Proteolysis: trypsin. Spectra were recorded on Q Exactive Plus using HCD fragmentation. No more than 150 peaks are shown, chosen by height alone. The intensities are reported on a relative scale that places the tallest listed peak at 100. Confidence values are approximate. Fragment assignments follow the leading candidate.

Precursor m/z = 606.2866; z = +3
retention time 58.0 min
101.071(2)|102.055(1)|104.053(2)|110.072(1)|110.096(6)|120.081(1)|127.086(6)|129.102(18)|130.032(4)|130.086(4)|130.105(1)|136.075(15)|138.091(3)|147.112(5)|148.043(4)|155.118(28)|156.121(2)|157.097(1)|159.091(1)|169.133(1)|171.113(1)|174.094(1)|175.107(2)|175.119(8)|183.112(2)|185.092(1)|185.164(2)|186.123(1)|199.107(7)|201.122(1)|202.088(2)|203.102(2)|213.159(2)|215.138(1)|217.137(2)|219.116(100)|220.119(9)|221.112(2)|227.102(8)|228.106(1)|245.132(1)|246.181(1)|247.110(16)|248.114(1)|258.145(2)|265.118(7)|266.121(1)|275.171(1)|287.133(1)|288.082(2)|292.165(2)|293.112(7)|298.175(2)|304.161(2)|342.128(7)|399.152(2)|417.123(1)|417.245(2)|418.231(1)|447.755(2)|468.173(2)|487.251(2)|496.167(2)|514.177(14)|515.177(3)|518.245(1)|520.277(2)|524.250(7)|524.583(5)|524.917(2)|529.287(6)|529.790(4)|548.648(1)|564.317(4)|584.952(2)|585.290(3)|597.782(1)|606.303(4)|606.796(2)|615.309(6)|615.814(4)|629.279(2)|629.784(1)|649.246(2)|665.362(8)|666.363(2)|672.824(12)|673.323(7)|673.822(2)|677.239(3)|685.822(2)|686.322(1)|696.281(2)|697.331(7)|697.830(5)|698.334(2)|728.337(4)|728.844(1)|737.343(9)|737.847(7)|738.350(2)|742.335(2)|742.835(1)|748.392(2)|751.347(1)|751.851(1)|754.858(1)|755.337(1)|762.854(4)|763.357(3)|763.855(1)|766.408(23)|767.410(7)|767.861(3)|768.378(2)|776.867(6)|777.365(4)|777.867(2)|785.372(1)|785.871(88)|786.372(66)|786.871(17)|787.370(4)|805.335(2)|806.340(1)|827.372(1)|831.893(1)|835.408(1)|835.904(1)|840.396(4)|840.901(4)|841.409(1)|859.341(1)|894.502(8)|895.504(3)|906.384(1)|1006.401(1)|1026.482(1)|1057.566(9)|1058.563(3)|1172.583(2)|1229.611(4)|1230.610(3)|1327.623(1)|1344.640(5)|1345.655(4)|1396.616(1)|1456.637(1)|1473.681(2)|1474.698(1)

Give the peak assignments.
175.119 is y1, 304.161 is y2, 417.245 is y3, 564.317 is y4, 665.362 is y5, 766.408 is y6, 894.502 is y7, 447.755 is y7(2+), 1057.566 is y8, 529.287 is y8(2+), 1172.583 is y9, 1229.611 is y10, 615.309 is y10(2+), 1344.640 is y11, 672.824 is y11(2+), 1473.681 is y12, 737.343 is y12(2+), 785.871 is y13(2+), 524.250 is y13(3+), 835.408 is y14(2+), 247.110 is b2, 287.133 is y2-NH3, 748.392 is y6-H2O, 520.277 is y8-H2O(2+), 1327.623 is y11-NH3, 728.337 is y12-H2O(2+), 776.867 is y13-H2O(2+), 183.112 is b2-CH4SO, 696.281 is b7-CH4SO, 859.341 is b8-CH4SO, 219.116 is a2, 584.952 is p-CH4SO(3+), 175.107 is int(TT-CO), 185.092 is int(TT-H2O), 199.107 is int(PE-CO), 203.102 is int(TT), 227.102 is int(PE), 288.082 is int(DGD), 292.165 is int(YK), 342.128 is int(PED), 399.152 is int(PEDG), 417.123 is int(EDGD), 514.177 is int(PEDGD), 677.239 is int(PEDGDY), 102.055 is Imm-E, 104.053 is Imm-M, 120.081 is Imm-F, 136.075 is Imm-Y, 220.119 is a2 M+1, 228.106 is int(PE) M+1, 248.114 is b2 M+1, 515.177 is int(PEDGD) M+1, 524.583 is y13(3+) M+1, 524.917 is y13(3+) M+2, 529.790 is y8(2+) M+1, 585.290 is p-CH4SO(3+) M+1, 615.814 is y10(2+) M+1, 666.363 is y5 M+1, 673.323 is y11(2+) M+1, 673.822 is y11(2+) M+2, 728.844 is y12-H2O(2+) M+1, 737.847 is y12(2+) M+1, 738.350 is y12(2+) M+2, 767.410 is y6 M+1, 777.365 is y13-H2O(2+) M+1, 777.867 is y13-H2O(2+) M+2, 786.372 is y13(2+) M+1, 786.871 is y13(2+) M+2, 787.370 is y13(2+) M+3, 835.904 is y14(2+) M+1, 895.504 is y7 M+1, 1058.563 is y8 M+1, 1230.610 is y10 M+1, 1345.655 is y11 M+1

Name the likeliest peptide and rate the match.
M(ox)VPEDGDYKTTFIER, probability 0.99